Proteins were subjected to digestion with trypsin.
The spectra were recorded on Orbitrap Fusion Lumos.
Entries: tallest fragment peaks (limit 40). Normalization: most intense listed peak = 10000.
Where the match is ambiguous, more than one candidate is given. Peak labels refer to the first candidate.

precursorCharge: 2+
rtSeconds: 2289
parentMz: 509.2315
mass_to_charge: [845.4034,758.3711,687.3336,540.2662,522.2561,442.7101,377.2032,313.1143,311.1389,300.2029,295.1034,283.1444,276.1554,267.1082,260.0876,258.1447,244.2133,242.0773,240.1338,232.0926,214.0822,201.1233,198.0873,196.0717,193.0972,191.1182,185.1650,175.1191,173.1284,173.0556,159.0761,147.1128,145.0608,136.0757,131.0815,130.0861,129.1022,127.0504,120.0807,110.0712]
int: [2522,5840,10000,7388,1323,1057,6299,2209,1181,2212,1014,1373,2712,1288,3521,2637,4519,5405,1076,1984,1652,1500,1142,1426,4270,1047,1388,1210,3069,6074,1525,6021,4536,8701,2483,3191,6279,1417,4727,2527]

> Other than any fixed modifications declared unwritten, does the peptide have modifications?
Modifications to report: none.

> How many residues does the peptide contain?
Residues: 9.

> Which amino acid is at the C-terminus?
Lysine (K).

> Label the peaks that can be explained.
120.0807: imm. F
129.1022: y(1)-18
130.0861: y(1)-17
131.0815: int SA-28
136.0757: imm. Y
145.0608: a(2)
147.1128: y(1)
159.0761: int SA
173.0556: b(2)
232.0926: a(3)
242.0773: b(3)-18
258.1447: y(2)-18
260.0876: b(3)
276.1554: y(2)
283.1444: int FY-28
311.1389: int FY
313.1143: b(4)-18
377.2032: y(3)
442.7101: y(8)-18(2+)
522.2561: y(4)-18
540.2662: y(4)
687.3336: y(5)
758.3711: y(6)
845.4034: y(7)

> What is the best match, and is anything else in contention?
DGSAFYTEK
P(correct): 99%
Other candidates: -

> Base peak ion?
Peak at m/z 687.3336, assigned y(5): the last 5 residues (FYTEK), charge 1+.

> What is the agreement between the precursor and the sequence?
Against the calculated m/z of 509.2298, the error is +3.3 ppm.

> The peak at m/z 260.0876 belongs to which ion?
Assignment for m/z 260.0876: b(3), i.e. the first 3 residues (DGS), charge 1+.